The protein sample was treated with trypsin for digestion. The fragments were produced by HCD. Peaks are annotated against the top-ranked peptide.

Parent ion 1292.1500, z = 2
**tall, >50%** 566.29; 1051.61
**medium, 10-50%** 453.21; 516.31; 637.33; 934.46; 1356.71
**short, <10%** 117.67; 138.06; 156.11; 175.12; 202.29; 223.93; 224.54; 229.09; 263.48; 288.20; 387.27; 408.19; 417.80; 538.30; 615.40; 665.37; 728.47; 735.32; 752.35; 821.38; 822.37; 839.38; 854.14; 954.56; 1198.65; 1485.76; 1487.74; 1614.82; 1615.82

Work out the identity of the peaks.
ion	m/z
y1	175.12
NN internal	229.09
y2	288.20
y3	387.27
b4-17	453.21
y4	516.31
b5-17	566.29
b6-17	637.33
y6	728.47
b7-17	752.35
b8-17	839.38
y8	954.56
y9	1051.61
y10	1198.65
y12	1356.71
y13	1485.76

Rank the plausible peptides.
- QLNNLADSIEEGTM[Oxidation]PPELVEVIR | 0.99

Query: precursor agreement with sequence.
The calculated m/z comes out at 1292.1522, for an error of -1.7 ppm.

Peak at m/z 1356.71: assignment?
You are looking at y12 at m/z 1356.71, which corresponds to the last 12 residues (GTMPPELVEVIR), charge 1+.